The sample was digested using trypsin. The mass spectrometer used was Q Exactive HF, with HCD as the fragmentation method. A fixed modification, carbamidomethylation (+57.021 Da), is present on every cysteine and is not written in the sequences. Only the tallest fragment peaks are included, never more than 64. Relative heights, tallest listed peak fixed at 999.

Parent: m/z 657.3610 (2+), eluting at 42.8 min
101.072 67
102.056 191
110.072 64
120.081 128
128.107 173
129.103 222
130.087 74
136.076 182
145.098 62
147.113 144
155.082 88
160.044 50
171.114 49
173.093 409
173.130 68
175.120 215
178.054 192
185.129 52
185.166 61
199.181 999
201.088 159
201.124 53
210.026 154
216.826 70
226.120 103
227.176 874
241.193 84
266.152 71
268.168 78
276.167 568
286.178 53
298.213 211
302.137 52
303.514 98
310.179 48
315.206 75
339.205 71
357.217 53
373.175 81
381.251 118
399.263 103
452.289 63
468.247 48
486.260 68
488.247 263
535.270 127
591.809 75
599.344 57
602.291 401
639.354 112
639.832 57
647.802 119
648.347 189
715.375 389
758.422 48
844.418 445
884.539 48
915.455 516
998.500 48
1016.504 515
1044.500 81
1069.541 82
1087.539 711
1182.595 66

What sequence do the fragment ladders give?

A neutral mass of 1312.707 Da follows from the precursor at m/z 657.3610 with charge 2+.

y series read C-terminus first; origin at water plus a proton (19.018):
y1 175.120: +156.102 = R
y2 276.167: +101.047 = T
y4 488.247: +212.080 = perhaps D + P (order unknown)
y5 602.291: +114.044 = N
y6 715.375: +113.084 = L/I
y7 844.418: +129.043 = E
y8 915.455: +71.037 = A
y9 1016.504: +101.049 = T
y10 1087.539: +71.035 = A
MH+ minus the last y ion: 226.18 = possibly L/I + L/I

With a proton (1.007) as the starting point, the b ladder from the N-terminus reads:
b2 227.176: +226.169 = possibly L/I + L/I
b3 298.213: +71.037 = A
b4 399.263: +101.050 = T
b6 599.344: +200.081 = perhaps A + E (order unknown)

What the steps support is <226.169>ATAELN<212.080>TR; they leave the rest open. Mass does not tell L from I, so L stands for either.

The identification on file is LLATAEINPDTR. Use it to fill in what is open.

226.169 = LL (calculated 226.168)
212.080 = PD (calculated 212.080)
Total: 1312.699 Da calculated, 1312.707 Da from the precursor.

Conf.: near certain
Fragment matches: 175.120 [y1], 276.167 [y2], 488.247 [y4], 602.291 [y5], 715.375 [y6], 844.418 [y7], 915.455 [y8], 1016.504 [y9], 1087.539 [y10], 227.176 [b2], 298.213 [b3], 399.263 [b4], 599.344 [b6], 998.500 [y9-H2O], 535.270 [y10-H2O(2+)], 591.809 [y11-H2O(2+)], 381.251 [b4-H2O], 452.289 [b5-H2O], 199.181 [a2], 648.347 [p-H2O(2+)], 145.098 [int(AT-CO)], 155.082 [int(AT-H2O)], 173.093 [int(AT)], 185.129 [int(LA)], 201.088 [int(AE)], 268.168 [int(LAT-H2O)], 286.178 [int(LAT)], 302.137 [int(TAE)], 357.217 [int(LATA)], 373.175 [int(ATAE)], 102.056 [imm. E]